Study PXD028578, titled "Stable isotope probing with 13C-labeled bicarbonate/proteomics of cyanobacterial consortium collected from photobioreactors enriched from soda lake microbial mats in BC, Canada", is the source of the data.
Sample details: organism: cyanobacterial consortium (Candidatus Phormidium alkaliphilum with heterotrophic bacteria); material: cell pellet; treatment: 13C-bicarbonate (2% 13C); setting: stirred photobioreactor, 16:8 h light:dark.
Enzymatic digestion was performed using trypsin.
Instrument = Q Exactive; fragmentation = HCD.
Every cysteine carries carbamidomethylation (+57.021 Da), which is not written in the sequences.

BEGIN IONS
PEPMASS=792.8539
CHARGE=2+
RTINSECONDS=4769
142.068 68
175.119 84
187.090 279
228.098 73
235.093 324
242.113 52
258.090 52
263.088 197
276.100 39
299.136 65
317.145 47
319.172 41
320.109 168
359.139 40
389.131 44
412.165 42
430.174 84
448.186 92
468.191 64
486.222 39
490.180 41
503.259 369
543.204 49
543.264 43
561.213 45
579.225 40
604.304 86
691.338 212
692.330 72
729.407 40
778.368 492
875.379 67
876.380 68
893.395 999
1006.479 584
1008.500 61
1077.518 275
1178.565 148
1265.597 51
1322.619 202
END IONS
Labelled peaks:
* 175.119 = y1
* 235.093 = a2
* 242.113 = int PSG
* 258.090 = int MGS-H2O
* 263.088 = b2
* 276.100 = int MGS
* 317.145 = int GSTA
* 319.172 = y3
* 320.109 = b3
* 389.131 = b4-H2O
* 490.180 = b5-H2O
* 503.259 = y5
* 561.213 = b6-H2O
* 579.225 = b6
* 604.304 = y6
* 691.338 = y7
* 778.368 = y8
* 875.379 = y9-H2O
* 876.380 = y9-H2O isotope
* 893.395 = y9
* 1006.479 = y10
* 1077.518 = y11
* 1178.565 = y12
* 1265.597 = y13
* 1322.619 = y14
Rank 1: MMGSTALN[Deamidated]SSTPSGSR
Conf.: near certain, 99%
Mods: deamidation on N8; Calculated mass: 1583.6920 Da; Error: +0.8 ppm; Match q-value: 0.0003; Stretches of unproven order: P12-S13, G14-S15